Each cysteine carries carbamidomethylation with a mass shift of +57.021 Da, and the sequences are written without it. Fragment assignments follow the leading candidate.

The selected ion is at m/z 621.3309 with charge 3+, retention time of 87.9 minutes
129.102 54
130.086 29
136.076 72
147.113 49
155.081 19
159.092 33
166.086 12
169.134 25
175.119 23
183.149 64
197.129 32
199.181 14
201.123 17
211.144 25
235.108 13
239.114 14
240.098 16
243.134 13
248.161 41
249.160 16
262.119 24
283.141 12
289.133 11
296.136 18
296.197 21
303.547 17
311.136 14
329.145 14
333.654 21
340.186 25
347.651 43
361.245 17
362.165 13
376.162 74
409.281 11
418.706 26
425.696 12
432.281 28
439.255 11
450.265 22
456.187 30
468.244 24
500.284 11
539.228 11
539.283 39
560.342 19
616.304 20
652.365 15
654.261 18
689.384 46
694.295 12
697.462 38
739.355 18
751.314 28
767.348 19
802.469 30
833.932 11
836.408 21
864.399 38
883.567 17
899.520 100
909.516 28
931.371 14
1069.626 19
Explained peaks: y8 at 899.520, y1-18 at 129.102, y1 at 147.113, y6 at 689.384, y2 at 248.161, int(PIEQA) at 539.283, imm. W at 159.092, b2 at 197.129, y7 at 802.469, int(PGWD) at 456.187, y1-17 at 130.086, y4 at 432.281, a2 at 169.134, int(PIE) at 340.186, int(PIEQ) at 468.244, y8^2 at 450.265, y10 at 1069.626, y5 at 560.342, int(THG) at 296.136, y3 at 361.245, int(PIEQAL) at 652.365, int(EQA-18) at 311.136, int(EQA) at 329.145, int(PGWDTH) at 694.295, b8^2 at 425.696
Possible sequences:
- VPGWDTHGLPIEQALTK, probability 0.99
Mods: none; Bonds covered: 11 of 16; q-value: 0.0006

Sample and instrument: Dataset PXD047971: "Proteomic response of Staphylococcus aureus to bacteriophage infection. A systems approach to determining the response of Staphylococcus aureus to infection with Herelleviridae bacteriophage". The specimen is from Staphylococcus aureus. Recorded for this sample: strain: SA191REV (sequence type 239); material: cells; medium: LB. The protease used was trypsin. Run on Q Exactive HF.